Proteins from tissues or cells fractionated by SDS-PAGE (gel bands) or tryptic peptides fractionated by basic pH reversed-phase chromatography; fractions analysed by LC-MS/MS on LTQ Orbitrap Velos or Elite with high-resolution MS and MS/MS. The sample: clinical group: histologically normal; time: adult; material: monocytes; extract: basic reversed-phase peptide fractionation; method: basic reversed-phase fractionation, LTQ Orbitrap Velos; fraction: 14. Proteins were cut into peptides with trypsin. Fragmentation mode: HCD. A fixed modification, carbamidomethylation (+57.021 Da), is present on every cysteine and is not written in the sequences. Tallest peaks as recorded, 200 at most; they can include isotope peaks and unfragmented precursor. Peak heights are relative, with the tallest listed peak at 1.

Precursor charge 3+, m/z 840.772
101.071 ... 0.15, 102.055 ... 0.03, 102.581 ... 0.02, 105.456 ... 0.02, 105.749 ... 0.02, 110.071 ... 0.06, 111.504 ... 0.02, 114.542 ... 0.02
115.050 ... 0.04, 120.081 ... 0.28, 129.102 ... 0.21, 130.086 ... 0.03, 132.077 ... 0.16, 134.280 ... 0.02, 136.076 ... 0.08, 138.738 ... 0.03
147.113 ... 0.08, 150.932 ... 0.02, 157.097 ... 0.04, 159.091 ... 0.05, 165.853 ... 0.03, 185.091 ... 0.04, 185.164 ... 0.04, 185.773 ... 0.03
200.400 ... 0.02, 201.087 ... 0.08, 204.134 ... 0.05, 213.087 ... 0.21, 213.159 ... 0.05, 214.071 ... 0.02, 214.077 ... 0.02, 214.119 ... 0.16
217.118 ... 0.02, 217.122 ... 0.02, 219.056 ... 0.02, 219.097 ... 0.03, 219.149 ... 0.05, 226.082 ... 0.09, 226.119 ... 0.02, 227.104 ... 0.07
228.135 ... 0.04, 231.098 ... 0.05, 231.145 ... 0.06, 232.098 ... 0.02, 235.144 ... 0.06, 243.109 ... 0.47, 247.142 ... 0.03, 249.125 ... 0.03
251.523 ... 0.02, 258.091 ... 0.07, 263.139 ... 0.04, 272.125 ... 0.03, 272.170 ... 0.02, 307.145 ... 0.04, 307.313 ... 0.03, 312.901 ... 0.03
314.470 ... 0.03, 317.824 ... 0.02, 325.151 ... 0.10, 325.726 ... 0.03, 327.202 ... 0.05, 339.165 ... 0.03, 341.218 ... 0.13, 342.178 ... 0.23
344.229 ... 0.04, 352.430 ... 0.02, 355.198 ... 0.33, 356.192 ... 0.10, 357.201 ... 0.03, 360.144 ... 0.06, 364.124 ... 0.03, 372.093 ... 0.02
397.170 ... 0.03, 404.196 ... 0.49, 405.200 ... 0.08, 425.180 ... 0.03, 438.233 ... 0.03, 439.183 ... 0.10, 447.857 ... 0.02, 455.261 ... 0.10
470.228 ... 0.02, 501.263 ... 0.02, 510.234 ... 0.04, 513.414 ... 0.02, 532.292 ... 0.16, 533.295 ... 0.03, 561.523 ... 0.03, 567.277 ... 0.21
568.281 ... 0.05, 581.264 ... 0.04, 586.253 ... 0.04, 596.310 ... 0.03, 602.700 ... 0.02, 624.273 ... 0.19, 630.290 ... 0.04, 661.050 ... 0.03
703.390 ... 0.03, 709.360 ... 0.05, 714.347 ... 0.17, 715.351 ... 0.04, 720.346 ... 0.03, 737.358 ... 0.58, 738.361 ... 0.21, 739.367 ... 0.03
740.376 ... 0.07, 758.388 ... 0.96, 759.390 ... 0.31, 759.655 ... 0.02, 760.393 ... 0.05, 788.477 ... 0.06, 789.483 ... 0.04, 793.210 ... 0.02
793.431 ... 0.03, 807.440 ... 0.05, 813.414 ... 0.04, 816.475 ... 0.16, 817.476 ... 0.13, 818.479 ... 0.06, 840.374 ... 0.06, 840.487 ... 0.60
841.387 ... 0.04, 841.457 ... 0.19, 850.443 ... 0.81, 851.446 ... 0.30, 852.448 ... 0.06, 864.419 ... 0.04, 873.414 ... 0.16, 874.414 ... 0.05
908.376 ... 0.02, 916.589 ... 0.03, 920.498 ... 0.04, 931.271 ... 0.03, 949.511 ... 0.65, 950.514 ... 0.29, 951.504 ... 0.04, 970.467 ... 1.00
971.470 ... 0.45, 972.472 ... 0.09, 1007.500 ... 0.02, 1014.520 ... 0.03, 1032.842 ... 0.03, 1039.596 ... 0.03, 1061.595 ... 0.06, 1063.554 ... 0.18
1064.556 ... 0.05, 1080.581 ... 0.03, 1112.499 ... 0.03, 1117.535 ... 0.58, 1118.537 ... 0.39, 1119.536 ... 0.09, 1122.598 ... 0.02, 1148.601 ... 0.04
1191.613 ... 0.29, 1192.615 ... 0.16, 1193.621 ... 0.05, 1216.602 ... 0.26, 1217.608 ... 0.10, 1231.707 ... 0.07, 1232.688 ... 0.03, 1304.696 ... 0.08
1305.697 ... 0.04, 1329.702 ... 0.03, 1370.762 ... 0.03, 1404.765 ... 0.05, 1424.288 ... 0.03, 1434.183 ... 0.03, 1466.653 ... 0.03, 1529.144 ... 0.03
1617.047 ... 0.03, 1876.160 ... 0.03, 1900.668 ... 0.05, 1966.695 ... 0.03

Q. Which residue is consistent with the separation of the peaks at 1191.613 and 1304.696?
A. Observed 113.083, residue mass 113.084, matched to leucine or isoleucine (L/I).

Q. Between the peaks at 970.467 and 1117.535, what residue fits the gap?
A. Taking the difference yields 147.068, in agreement with phenylalanine (F), residue mass 147.068.

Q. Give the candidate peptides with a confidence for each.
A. [Carbamyl]-IDTHNIIVNQLVFPDPEKPCK
Certainty: near certain, 99%

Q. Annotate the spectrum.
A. immonium Q (101.071), immonium E (102.055), immonium H (110.071), immonium F (120.081), a1+ (129.102), y1-NH3+ (130.086), y1+ (147.113), b1+ (157.097), int. PD-CO (185.091), int. IV-CO (185.164), int. PD (213.087), int. IV (213.159), int. VN (214.119), int. PE (227.104), int. NI (228.135), int. NQ (243.109), int. PC (258.091), b2+ (272.125), y2+ (307.145), int. IVN (327.202), int. NII (341.218), int. VNQ (342.178), int. PEK (355.198), int. NQL (356.192), y3+ (404.196), y3+ isotope (405.200), int. PDPE (439.183), int. IVNQ (455.261), int. DPEK (470.228), b4+ (510.234), y4+ (532.292), y4+ isotope (533.295), int. PDPEK (567.277), int. PDPEK isotope (568.281), b10++ (596.310), b5+ (624.273), a6+ (709.360), b6+ (737.358), b6+ isotope (738.361), b6+ 2nd isotope (739.367), y6-H2O+ (740.376), y6+ (758.388), y6+ isotope (759.390), y6+ 2nd isotope (760.393), b7+ (850.443), b7+ isotope (851.446), b7+ 2nd isotope (852.448), y7+ (873.414), y7+ isotope (874.414), b8+ (949.511), b8+ isotope (950.514), y8+ (970.467), y8+ isotope (971.470), y8+ 2nd isotope (972.472), b9+ (1063.554), b9+ isotope (1064.556), y9+ (1117.535), y9+ isotope (1118.537), y9+ 2nd isotope (1119.536), b10+ (1191.613), b10+ isotope (1192.615), b10+ 2nd isotope (1193.621), y10+ (1216.602), y10+ isotope (1217.608), b11+ (1304.696), b11+ isotope (1305.697)

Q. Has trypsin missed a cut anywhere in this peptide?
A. The peptide contains none.

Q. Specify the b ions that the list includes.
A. b1, b2, b4, b5, b6, b7, b8, b9, b10 and b11.